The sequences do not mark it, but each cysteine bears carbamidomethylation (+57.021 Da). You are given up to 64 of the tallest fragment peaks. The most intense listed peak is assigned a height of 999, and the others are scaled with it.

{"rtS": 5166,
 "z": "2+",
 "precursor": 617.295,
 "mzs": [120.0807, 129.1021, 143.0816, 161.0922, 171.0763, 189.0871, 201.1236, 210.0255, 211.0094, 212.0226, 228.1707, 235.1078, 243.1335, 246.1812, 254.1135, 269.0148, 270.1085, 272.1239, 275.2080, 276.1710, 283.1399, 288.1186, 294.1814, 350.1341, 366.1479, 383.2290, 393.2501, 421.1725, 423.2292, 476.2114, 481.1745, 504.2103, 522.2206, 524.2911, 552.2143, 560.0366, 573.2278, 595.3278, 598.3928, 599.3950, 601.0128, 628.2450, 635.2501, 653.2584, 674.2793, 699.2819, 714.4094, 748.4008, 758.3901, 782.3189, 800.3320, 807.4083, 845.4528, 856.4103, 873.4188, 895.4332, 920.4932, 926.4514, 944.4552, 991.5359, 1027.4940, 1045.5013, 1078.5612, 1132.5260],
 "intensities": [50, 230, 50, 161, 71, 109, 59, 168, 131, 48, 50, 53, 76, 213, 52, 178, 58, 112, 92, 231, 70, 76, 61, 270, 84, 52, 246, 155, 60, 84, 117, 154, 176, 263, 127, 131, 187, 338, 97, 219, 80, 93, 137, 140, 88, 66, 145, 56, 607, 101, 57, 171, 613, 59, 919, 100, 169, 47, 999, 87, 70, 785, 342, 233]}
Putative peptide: TSTADYAMFKV, 99%
Calculated mass: 1232.5747 Da
Intensity explained: 56%
Bonds covered: 9 of 10
Organism: Homo sapiens
Measured neutral mass: 1232.575 Da
Termini: one end was not made by the enzyme
Order not fixed by the main ion series: K10-V11
Peak labels:
* 120.0807 = F immonium
* 161.0922 = a(2)
* 171.0763 = b(2)-H2O
* 189.0871 = b(2)
* 228.1707 = y(2)-H2O
* 235.1078 = internal-YA
* 246.1812 = y(2)
* 270.1085 = internal-TAD-H2O
* 272.1239 = b(3)-H2O
* 276.1710 = internal-FK
* 288.1186 = internal-TAD
* 350.1341 = internal-ADY
* 366.1479 = internal-YAM
* 393.2501 = y(3)
* 421.1725 = internal-ADYA
* 481.1745 = internal-DYAM
* 524.2911 = y(4)
* 595.3278 = y(5)
* 758.3901 = y(6)
* 873.4188 = y(7)
* 926.4514 = y(8)-H2O
* 944.4552 = y(8)
* 1027.4940 = y(9)-H2O
* 1045.5013 = y(9)
* 1132.5260 = y(10)

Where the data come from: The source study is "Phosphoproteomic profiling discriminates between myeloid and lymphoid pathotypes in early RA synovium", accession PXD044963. Origin (species): Homo sapiens. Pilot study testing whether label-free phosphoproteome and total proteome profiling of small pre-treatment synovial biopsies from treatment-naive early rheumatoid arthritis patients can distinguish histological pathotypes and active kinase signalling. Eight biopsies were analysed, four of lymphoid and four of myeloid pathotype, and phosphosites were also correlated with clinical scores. Recorded for this sample: material: synovial tissue biopsy; clinical group: rheumatoid arthritis, lymphoid pathotype; treatment: none (treatment-naive); extract: total proteome. The protease here was trypsin. What were the spectra measured on? Q Exactive.